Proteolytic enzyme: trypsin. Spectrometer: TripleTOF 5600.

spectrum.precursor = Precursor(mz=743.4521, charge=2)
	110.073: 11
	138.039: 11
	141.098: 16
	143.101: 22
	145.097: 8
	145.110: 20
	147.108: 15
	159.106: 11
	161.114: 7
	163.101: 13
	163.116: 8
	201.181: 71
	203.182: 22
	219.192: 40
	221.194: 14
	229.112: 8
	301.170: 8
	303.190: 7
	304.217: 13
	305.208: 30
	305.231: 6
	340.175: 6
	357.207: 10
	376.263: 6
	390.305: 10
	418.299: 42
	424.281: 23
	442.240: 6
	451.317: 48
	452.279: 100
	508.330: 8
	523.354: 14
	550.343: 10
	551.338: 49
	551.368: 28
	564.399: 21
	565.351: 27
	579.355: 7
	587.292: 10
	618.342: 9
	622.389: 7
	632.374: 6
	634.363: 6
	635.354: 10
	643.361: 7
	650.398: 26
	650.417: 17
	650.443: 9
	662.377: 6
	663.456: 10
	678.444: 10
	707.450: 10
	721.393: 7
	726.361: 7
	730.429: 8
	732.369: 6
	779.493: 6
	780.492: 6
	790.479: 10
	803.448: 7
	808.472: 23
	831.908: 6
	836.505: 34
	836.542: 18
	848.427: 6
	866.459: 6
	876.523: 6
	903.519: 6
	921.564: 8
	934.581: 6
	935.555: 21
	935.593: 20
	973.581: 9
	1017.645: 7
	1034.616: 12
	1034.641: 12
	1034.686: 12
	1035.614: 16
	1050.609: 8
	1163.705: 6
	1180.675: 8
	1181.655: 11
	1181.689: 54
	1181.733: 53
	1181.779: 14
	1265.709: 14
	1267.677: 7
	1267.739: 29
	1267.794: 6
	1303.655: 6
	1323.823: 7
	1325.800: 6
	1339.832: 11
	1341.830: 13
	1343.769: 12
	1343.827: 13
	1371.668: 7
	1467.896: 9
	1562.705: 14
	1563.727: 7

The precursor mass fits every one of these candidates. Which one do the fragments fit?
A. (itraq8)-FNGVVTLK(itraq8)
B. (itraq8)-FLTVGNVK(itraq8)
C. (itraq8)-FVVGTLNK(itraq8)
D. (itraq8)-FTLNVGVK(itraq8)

Choice C, (itraq8)-FVVGTLNK(itraq8).

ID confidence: very high
Peak annotations: a1 at 424.28, y1 at 451.32, b1 at 452.28, a2 at 523.35, y2 at 565.35, b3 at 650.42, y3 at 678.44, b4 at 707.45, y4 at 779.49, a5 at 780.49, b5-H2O at 790.48, b5 at 808.47, y5 at 836.51, b6 at 921.56, y6 at 935.59, y7 at 1034.64, b7 at 1035.61